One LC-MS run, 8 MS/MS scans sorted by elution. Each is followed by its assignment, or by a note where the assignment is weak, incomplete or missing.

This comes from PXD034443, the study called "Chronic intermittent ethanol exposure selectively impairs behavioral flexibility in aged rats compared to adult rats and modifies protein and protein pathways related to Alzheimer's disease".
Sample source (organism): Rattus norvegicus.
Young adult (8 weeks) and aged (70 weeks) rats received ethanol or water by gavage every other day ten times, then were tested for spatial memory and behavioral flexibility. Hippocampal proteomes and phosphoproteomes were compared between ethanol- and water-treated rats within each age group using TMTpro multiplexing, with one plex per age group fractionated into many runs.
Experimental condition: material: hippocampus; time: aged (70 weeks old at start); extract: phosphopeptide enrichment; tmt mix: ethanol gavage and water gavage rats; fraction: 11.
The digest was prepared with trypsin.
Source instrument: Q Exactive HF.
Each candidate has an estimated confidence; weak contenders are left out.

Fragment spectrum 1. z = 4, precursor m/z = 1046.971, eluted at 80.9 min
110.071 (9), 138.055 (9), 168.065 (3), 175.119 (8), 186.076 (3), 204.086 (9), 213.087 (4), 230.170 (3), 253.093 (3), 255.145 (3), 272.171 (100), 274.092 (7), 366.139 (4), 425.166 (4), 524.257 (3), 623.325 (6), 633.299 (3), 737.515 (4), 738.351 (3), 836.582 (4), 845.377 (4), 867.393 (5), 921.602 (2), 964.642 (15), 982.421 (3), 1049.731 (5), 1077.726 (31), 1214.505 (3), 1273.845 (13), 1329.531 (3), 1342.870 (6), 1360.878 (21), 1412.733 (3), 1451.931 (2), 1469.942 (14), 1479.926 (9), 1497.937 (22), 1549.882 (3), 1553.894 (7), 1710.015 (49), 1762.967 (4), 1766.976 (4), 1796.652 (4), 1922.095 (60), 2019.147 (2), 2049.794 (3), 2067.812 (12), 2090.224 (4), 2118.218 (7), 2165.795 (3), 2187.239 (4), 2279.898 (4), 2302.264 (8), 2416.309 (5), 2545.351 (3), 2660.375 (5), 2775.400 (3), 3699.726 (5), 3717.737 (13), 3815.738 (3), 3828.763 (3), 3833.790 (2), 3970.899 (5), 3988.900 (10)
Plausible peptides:
* [+304.2071]-K[+304.2071]VQIPVSHPDPDPVS[+79.9663]DNEDDS[+79.9663]YDEDVHDPR	99%
Ion assignments:
* 175.119 = y1
* 272.171 = y2
* 524.257 = y4
* 623.325 = y5
* 738.351 = y6
* 867.393 = y7
* 982.421 = y8
* 737.515 = b1
* 836.582 = b2
* 964.642 = b3
* 1077.726 = b4
* 1273.845 = b6
* 1360.878 = b7
* 1497.937 = b8
* 1710.015 = b10
* 1922.095 = b12
* 2019.147 = b13
* 2118.218 = b14
* 255.145 = y2-NH3
* 1214.505 = y10-H3PO4
* 1329.531 = y11-H3PO4
* 2165.795 = y18-H3PO4
* 1342.870 = b7-H2O
* 1479.926 = b8-H2O
* 2187.239 = b15-H3PO4
* 2302.264 = b16-H3PO4
* 2416.309 = b17-H3PO4
* 2545.351 = b18-H3PO4
* 2660.375 = b19-H3PO4
* 2775.400 = b20-H3PO4
* 3815.738 = b28-H3PO4
* 1049.731 = a4
* 1469.942 = a8
* 2090.224 = a14
* 213.087 = PD internal
* 253.093 = HD internal
* 425.166 = PDPD internal
* 633.299 = PVSHPD internal
* 110.071 = imm H

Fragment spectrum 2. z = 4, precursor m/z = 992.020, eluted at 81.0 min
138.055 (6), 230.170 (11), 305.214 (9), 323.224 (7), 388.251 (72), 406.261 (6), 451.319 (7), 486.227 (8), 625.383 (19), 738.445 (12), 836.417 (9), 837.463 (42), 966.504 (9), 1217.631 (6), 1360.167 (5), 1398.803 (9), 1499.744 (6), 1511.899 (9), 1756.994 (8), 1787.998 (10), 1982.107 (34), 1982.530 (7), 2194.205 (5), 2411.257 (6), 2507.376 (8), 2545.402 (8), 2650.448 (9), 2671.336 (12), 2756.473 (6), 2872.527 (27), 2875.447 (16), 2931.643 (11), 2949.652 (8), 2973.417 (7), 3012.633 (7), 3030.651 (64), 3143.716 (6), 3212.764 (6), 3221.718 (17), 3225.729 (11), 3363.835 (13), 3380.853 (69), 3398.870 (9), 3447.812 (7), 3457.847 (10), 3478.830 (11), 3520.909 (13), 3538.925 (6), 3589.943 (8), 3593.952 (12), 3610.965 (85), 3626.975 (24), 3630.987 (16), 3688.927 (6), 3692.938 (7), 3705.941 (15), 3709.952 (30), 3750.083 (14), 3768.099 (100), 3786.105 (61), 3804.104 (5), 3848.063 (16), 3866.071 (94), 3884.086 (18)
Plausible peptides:
* [+304.2071]-T[+79.9663]PALS[+79.9663]PQRPLTTQQPQSGTLK[+304.2071]EPDSSK[+304.2071]	90%
Ion assignments:
* 451.319 = y1
* 625.383 = y3
* 837.463 = y5
* 966.504 = y6
* 1398.803 = y7
* 1511.899 = y8
* 1756.994 = y11
* 1982.107 = y13
* 2650.448 = y19
* 486.227 = b1
* 836.417 = b5-H3PO4
* 1217.631 = b8-H3PO4
* 305.214 = cleaved tag

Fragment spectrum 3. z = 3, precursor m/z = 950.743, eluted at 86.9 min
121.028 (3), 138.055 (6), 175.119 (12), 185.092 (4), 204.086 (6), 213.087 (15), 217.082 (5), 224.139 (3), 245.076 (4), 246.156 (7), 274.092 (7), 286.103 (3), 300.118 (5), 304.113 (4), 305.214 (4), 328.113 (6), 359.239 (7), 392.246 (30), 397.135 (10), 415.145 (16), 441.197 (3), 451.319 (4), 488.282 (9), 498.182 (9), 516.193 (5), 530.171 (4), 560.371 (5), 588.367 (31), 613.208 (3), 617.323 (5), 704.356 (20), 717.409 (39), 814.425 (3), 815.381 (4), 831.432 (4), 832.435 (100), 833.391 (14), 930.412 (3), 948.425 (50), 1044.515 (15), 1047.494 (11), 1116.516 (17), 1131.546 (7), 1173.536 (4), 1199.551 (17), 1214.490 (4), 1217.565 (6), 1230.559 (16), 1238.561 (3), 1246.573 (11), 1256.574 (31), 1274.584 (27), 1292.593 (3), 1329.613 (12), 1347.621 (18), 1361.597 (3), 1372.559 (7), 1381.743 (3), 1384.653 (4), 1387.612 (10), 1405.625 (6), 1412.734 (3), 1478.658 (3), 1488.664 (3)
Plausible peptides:
* [+304.2071]-SPVEDPDSDTMGTS[+79.9663]VDESEELAR	98%
Ion assignments:
* 175.119 = y1
* 246.156 = y2
* 359.239 = y3
* 488.282 = y4
* 617.323 = y5
* 704.356 = y6
* 833.391 = y7
* 948.425 = y8
* 1047.494 = y9
* 1214.490 = y10
* 1372.559 = y12
* 392.246 = b1
* 588.367 = b3
* 717.409 = b4
* 832.435 = b5
* 1044.515 = b7
* 1131.546 = b8
* 1246.573 = b9
* 1347.621 = b10
* 1478.658 = b11
* 815.381 = y7-H2O
* 930.412 = y8-H2O
* 1116.516 = y10-H3PO4
* 1217.565 = y11-H3PO4
* 1274.584 = y12-H3PO4
* 1405.625 = y13-H3PO4
* 814.425 = b5-H2O
* 1329.613 = b10-H2O
* 560.371 = a3
* 185.092 = DP-CO internal
* 213.087 = DP internal
* 217.082 = DT internal
* 245.076 = ED internal
* 286.103 = SDT-H2O internal
* 300.118 = PDS internal
* 304.113 = SDT internal
* 328.113 = DPD internal
* 415.145 = DPDS internal
* 441.197 = PVED internal
* 516.193 = PDSDT internal
* 305.214 = cleaved tag

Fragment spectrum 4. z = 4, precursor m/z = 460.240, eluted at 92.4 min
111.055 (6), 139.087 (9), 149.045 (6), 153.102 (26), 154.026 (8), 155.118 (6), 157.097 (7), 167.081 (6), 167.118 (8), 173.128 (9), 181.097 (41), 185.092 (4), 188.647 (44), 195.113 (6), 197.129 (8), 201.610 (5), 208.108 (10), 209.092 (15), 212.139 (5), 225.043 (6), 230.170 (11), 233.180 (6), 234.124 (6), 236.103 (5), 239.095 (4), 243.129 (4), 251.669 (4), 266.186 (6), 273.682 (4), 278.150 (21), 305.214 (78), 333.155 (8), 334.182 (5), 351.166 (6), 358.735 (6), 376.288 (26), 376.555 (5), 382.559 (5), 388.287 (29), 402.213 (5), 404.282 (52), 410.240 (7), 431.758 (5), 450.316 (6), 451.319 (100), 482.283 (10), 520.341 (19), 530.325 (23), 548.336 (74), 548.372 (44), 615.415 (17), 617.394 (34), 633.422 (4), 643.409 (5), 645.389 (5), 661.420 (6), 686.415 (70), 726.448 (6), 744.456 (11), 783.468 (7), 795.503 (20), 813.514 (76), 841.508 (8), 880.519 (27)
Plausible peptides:
* [+304.2071]-VGSLT[+79.9663]PPSS[+79.9663]PK[+304.2071]	75%
* [+304.2071]-VGSLTPPS[+79.9663]S[+79.9663]PK[+304.2071]	15%
* [+304.2071]-VGSLT[+79.9663]PPS[+79.9663]SPK[+304.2071]	10%
Ion assignments (top candidate):
* 451.319 = y1
* 548.372 = y2
* 404.282 = b1
* 548.336 = b3
* 661.420 = b4
* 617.394 = y3-H3PO4
* 530.325 = b3-H2O
* 643.409 = b4-H2O
* 744.456 = b5-H3PO4
* 841.508 = b6-H3PO4
* 376.288 = a1
* 520.341 = a3
* 633.422 = a4
* 305.214 = cleaved tag

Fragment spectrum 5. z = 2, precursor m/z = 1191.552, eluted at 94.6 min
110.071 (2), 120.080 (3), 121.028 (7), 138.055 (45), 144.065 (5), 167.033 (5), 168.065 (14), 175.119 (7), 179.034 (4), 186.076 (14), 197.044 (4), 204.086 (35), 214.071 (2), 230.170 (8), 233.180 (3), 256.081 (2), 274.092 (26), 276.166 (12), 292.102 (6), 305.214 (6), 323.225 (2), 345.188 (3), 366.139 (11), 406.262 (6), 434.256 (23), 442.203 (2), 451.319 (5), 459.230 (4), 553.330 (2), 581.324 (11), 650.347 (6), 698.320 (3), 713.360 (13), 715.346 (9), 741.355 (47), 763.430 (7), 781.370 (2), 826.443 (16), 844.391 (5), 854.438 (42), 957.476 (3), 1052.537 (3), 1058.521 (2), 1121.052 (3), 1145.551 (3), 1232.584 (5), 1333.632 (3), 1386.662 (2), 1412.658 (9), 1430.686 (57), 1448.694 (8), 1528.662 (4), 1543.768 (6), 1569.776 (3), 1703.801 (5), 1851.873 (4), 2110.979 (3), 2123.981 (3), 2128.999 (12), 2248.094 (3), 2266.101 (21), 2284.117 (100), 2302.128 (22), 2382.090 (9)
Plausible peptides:
* [+304.2071]-EFC[+57.0215]IPTSSTIEQQNS[+79.9663]TR	98%
Ion assignments:
* 175.119 = y1
* 276.166 = y2
* 1528.662 = y13
* 434.256 = b1
* 581.324 = b2
* 741.355 = b3
* 854.438 = b4
* 1052.537 = b6
* 1569.776 = b11
* 345.188 = y3-H3PO4
* 459.230 = y4-H3PO4
* 715.346 = y6-H3PO4
* 844.391 = y7-H3PO4
* 957.476 = y8-H3PO4
* 1058.521 = y9-H3PO4
* 1145.551 = y10-H3PO4
* 1232.584 = y11-H3PO4
* 1333.632 = y12-H3PO4
* 1430.686 = y13-H3PO4
* 1543.768 = y14-H3PO4
* 1703.801 = y15-H3PO4
* 406.262 = a1
* 553.330 = a2
* 713.360 = a3
* 826.443 = a4
* 2382.090 = prec
* 120.080 = imm F
* 305.214 = cleaved tag

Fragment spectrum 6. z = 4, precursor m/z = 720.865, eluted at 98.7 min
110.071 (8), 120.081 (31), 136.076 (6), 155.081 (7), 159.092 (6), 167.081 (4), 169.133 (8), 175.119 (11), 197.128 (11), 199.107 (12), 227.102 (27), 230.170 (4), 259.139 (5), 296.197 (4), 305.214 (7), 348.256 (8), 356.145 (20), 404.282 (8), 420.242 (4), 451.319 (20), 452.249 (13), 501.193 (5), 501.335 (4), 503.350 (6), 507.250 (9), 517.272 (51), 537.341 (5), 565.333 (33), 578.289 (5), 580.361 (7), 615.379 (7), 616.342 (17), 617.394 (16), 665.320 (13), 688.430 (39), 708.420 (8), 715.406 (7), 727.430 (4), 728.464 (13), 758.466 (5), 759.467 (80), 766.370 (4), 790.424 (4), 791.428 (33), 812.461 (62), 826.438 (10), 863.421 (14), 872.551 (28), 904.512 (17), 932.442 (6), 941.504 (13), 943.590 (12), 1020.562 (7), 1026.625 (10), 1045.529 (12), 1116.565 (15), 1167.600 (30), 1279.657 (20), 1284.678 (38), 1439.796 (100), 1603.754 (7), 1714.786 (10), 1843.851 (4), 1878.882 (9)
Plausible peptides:
* [+304.2071]-VVNAAIATAS[+79.9663]SASGEPEEPVVPSASR	30%
* [+304.2071]-VVNAAIAT[+79.9663]ASSASGEPEEPVVPSASR	25%
* [+304.2071]-VVNAAIATASSAS[+79.9663]GEPEEPVVPSASR	25%
* [+304.2071]-VVNAAIATASS[+79.9663]ASGEPEEPVVPSASR	20%
Ion assignments (top candidate):
* 175.119 = y1
* 517.272 = y5
* 259.139 = y5^2
* 616.342 = y6
* 715.406 = y7
* 812.461 = y8
* 941.504 = y9
* 1167.600 = y11
* 404.282 = b1
* 503.350 = b2
* 617.394 = b3
* 688.430 = b4
* 759.467 = b5
* 872.551 = b6
* 943.590 = b7
* 1026.625 = b8-H2O
* 296.197 = PVV internal
* 356.145 = EPE internal
* 305.214 = cleaved tag

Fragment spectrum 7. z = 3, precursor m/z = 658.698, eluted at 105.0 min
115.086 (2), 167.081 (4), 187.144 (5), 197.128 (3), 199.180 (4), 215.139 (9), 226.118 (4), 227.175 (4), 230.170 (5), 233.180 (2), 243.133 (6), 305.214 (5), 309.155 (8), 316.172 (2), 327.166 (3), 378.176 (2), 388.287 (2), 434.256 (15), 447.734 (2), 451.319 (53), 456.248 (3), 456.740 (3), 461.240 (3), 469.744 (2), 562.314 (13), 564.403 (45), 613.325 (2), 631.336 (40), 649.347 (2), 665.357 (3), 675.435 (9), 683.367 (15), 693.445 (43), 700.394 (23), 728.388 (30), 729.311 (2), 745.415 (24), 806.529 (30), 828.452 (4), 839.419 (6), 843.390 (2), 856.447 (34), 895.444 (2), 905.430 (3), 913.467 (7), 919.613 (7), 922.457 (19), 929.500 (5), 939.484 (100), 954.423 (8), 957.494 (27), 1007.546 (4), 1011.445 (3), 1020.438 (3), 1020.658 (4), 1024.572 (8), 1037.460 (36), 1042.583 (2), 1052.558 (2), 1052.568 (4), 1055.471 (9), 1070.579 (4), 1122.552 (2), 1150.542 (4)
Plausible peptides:
* [+304.2071]-EQS[+79.9663]PQTLLELK[+304.2071]	99%
Ion assignments:
* 451.319 = y1
* 564.403 = y2
* 693.445 = y3
* 806.529 = y4
* 919.613 = y5
* 1020.658 = y6
* 434.256 = b1
* 562.314 = b2
* 729.311 = b3
* 954.423 = b5
* 1055.471 = b6
* 675.435 = y3-H2O
* 631.336 = b3-H3PO4
* 728.388 = b4-H3PO4
* 856.447 = b5-H3PO4
* 957.494 = b6-H3PO4
* 1037.460 = b6-H2O
* 1070.579 = b7-H3PO4
* 1150.542 = b7-H2O
* 187.144 = TL-CO internal
* 197.128 = TL-H2O internal
* 199.180 = LL-CO internal
* 215.139 = TL internal
* 226.118 = PQ internal
* 227.175 = LL internal
* 243.133 = LE internal
* 309.155 = PQT-H2O internal
* 327.166 = PQT internal
* 305.214 = cleaved tag

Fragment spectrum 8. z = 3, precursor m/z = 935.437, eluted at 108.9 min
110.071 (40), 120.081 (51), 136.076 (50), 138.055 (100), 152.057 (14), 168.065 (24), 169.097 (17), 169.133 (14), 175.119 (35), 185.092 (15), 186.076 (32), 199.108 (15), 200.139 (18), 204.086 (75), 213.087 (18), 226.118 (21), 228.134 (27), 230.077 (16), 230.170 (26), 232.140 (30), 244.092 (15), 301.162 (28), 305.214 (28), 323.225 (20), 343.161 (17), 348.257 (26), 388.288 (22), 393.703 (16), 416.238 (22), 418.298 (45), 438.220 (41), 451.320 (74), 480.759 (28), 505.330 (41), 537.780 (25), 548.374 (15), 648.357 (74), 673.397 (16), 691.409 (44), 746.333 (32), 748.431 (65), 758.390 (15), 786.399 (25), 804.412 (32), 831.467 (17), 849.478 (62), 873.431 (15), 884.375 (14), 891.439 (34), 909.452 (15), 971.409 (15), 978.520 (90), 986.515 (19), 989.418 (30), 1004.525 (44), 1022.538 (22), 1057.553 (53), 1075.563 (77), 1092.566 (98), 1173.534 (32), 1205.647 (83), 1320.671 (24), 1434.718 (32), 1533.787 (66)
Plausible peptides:
* [+304.2071]-LSWGTENLDNVALSSS[+79.9663]PIHS[+79.9663]GR	80%
* [+304.2071]-LSWGTENLDNVALSS[+79.9663]SPIHS[+79.9663]GR	10%
* [+304.2071]-LSWGTENLDNVALS[+79.9663]SSPIHS[+79.9663]GR	5%
Ion assignments (top candidate):
* 175.119 = y1
* 232.140 = y2
* 746.333 = y6
* 418.298 = b1
* 505.330 = b2
* 691.409 = b3
* 748.431 = b4
* 849.478 = b5
* 978.520 = b6
* 1092.566 = b7
* 1205.647 = b8
* 1320.671 = b9
* 1434.718 = b10
* 1533.787 = b11
* 301.162 = y3-H3PO4
* 438.220 = y4-H3PO4
* 648.357 = y6-H3PO4
* 989.418 = y9-H3PO4
* 1173.534 = y11-H3PO4
* 673.397 = b3-H2O
* 831.467 = b5-H2O
* 200.139 = NL-CO internal
* 228.134 = NL internal
* 230.077 = DN internal
* 244.092 = EN internal
* 343.161 = NLD internal
* 110.071 = imm H
* 305.214 = cleaved tag